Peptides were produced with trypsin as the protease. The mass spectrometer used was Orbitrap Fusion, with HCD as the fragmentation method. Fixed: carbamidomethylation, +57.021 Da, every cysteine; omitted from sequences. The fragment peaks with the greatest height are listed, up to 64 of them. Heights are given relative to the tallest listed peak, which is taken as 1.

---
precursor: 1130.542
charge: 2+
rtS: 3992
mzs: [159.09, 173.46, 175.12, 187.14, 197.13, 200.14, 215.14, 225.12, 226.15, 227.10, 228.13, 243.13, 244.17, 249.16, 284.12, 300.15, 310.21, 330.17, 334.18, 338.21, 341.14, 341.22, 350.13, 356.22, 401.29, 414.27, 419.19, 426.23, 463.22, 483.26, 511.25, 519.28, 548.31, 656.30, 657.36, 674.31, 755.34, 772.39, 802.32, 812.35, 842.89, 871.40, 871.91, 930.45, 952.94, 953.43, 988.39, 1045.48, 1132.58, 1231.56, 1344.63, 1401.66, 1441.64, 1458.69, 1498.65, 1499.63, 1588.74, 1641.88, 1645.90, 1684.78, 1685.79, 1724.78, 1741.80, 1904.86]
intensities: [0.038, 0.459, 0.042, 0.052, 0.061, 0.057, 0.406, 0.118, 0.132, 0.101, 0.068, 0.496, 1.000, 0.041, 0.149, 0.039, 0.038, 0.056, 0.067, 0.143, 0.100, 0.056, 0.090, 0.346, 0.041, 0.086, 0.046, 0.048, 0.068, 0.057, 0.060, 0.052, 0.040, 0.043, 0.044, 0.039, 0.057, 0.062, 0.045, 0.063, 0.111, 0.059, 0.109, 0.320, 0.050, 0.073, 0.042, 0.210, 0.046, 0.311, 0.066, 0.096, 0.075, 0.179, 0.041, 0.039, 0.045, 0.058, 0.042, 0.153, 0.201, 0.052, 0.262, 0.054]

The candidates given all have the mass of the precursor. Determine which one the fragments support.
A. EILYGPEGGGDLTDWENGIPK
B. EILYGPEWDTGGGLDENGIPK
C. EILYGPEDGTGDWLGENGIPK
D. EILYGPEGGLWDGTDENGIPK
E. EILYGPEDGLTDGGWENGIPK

D, namely EILYGPEGGLWDGTDENGIPK.

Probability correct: 0.99
Fragment annotation:
m/z 159.09: immonium W
m/z 215.14: a2
m/z 225.12: b2-H2O
m/z 226.15: y2-H2O
m/z 227.10: int PE
m/z 228.13: int GGL
m/z 243.13: b2
m/z 244.17: y2
m/z 284.12: int GPE
m/z 334.18: int LYG
m/z 338.21: b3-H2O
m/z 341.14: int GPEG
m/z 356.22: b3
m/z 414.27: y4
m/z 519.28: b4
m/z 657.36: y6
m/z 772.39: y7
m/z 842.89: y16(2+)
m/z 871.40: y17(2+)
m/z 871.91: y17(2+)+i
m/z 930.45: y9
m/z 952.94: y18(2+)
m/z 953.43: y18(2+)+i
m/z 1045.48: y10
m/z 1231.56: y11
m/z 1344.63: y12
m/z 1401.66: y13
m/z 1458.69: y14
m/z 1684.78: y16
m/z 1685.79: y16+i
m/z 1724.78: y17-NH3
m/z 1741.80: y17
m/z 1904.86: y18